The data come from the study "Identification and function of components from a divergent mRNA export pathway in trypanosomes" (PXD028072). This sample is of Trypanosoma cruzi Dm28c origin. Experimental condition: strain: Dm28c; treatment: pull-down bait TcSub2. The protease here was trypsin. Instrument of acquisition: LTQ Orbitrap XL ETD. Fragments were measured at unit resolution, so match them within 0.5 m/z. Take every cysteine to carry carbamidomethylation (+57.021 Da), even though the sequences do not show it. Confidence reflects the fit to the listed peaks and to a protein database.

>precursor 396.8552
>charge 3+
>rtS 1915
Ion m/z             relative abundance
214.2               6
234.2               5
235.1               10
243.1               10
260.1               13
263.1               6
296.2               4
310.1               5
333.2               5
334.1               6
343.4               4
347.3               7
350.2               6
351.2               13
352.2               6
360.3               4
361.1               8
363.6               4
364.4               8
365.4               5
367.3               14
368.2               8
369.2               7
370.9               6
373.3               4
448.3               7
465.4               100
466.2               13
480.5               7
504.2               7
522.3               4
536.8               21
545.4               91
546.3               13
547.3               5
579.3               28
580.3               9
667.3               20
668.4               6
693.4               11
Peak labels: {"310.1": "y2", "367.3": "y3", "667.3": "y5", "465.4": "y7(2+)", "545.4": "y8(2+)", "260.1": "b2", "522.3": "b4", "350.2": "y3-17", "668.4": "y5 isotope"}
Putative peptide: VCYVYHGYK, 0.99
Modified residues: only the fixed ones
Error: +0.3 ppm
Explained intensity: 50%
Cleavages seen: 5 of 8
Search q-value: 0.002
Measured neutral mass: 1187.544 Da